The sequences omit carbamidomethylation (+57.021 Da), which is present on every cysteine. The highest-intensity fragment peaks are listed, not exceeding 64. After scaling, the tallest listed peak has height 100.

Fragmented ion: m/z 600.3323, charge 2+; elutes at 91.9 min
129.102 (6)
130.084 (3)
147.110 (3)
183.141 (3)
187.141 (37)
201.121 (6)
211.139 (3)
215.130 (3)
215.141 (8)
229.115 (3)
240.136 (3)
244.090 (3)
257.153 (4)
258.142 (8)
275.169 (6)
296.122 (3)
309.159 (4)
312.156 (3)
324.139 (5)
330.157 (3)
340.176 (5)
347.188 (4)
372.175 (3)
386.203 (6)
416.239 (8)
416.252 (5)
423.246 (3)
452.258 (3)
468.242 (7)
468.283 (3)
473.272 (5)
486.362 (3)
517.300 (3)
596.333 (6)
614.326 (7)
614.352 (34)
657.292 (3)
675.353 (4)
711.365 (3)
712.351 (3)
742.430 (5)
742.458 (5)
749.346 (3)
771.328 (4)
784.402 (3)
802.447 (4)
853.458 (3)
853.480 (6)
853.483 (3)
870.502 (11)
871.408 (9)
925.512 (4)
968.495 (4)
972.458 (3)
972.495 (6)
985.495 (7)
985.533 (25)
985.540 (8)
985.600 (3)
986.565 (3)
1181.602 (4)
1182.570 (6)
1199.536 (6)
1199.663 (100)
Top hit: LSEQKPIEQK [very low, 25%]; alternatively LSEQKPLEQK [very low, 25%]; alternatively ISEQKPIEQK [very low, 25%]; alternatively ISEQKPLEQK [very low, 25%]
These differ only by I and L, which have the same mass.
Assigned peaks, assuming the first:
129.102 (6) "y1-H2O+"
130.084 (3) "y1-NH3+"
147.110 (3) "y1+"
183.141 (3) "none"
187.141 (37) "none"
201.121 (6) "b2+"
211.139 (3) "none"
215.130 (3) "none"
215.141 (8) "none"
229.115 (3) "none"
240.136 (3) "none"
244.090 (3) "none"
257.153 (4) "none"
258.142 (8) "y2-NH3+"
275.169 (6) "y2+"
296.122 (3) "none"
309.159 (4) "none"
312.156 (3) "b3-H2O+"
324.139 (5) "none"
330.157 (3) "none"
340.176 (5) "none"
347.188 (4) "none"
372.175 (3) "none"
386.203 (6) "y3-H2O+"
416.239 (8) "none"
416.252 (5) "none"
423.246 (3) "none"
452.258 (3) "none"
468.242 (7) "internal PIEQ"
468.283 (3) "internal KPIE"
473.272 (5) "none"
486.362 (3) "none"
517.300 (3) "y4+"
596.333 (6) "y5-H2O+"
614.326 (7) "none"
614.352 (34) "y5+"
657.292 (3) "none"
675.353 (4) "none"
711.365 (3) "none"
712.351 (3) "none"
742.430 (5) "none"
742.458 (5) "y6+"
749.346 (3) "none"
771.328 (4) "none"
784.402 (3) "none"
802.447 (4) "none"
853.458 (3) "none"
853.480 (6) "y7-NH3+"
853.483 (3) "none"
870.502 (11) "y7+"
871.408 (9) "none"
925.512 (4) "b8+"
968.495 (4) "none"
972.458 (3) "none"
972.495 (6) "none"
985.495 (7) "none"
985.533 (25) "none"
985.540 (8) "none"
985.600 (3) "none"
986.565 (3) "none"
1181.602 (4) "none"
1182.570 (6) "none"
1199.536 (6) "none"
1199.663 (100) "precursor+"

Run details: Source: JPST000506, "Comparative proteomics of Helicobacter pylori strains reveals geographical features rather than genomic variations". Sample details: organism: Helicobacter pylori. Digestion protease: trypsin.